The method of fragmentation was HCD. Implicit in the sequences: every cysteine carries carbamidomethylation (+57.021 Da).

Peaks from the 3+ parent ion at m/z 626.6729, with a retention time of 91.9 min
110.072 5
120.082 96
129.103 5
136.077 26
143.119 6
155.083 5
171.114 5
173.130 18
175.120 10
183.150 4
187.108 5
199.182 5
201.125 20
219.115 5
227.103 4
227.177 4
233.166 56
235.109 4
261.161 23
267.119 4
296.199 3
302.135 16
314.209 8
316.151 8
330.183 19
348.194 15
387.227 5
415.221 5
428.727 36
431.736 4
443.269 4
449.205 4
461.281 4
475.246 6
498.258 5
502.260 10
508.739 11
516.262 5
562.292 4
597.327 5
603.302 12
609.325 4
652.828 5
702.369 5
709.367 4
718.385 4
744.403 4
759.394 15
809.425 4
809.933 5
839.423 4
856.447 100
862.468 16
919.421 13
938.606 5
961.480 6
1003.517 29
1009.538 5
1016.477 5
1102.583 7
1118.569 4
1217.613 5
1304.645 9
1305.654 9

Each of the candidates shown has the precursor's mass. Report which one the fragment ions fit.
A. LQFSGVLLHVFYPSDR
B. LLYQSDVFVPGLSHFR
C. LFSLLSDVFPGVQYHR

C = LFSLLSDVFPGVQYHR. The counts of b and y ions that match are 1 for A, 3 for B and 18 for C.

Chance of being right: 0.99
Peaks accounted for:
110.072  H immonium
120.082  F immonium
136.077  Y immonium
155.083  int(PG)
173.130  int(SL-CO)
175.120  y1
199.182  int(LL-CO)
201.125  int(SL)
227.177  int(LL)
233.166  a2
235.109  int(FS)
261.161  b2
296.199  int(SLL-H2O)
302.135  int(SDV)
314.209  int(SLL)
316.151  int(LSD)
330.183  b3-H2O
348.194  b3
415.221  int(LSDV)
428.727  y7++
443.269  b4-H2O
449.205  int(SDVF)
461.281  b4
475.246  y3
502.260  y8++
603.302  y4
652.828  y11++
702.369  y5
709.367  y12++
759.394  y6
809.425  y14++
809.933  y14++ 13C
839.423  y7-NH3
856.447  y7
1003.517  y8
1102.583  y9
1217.613  y10
1304.645  y11
1305.654  y11 13C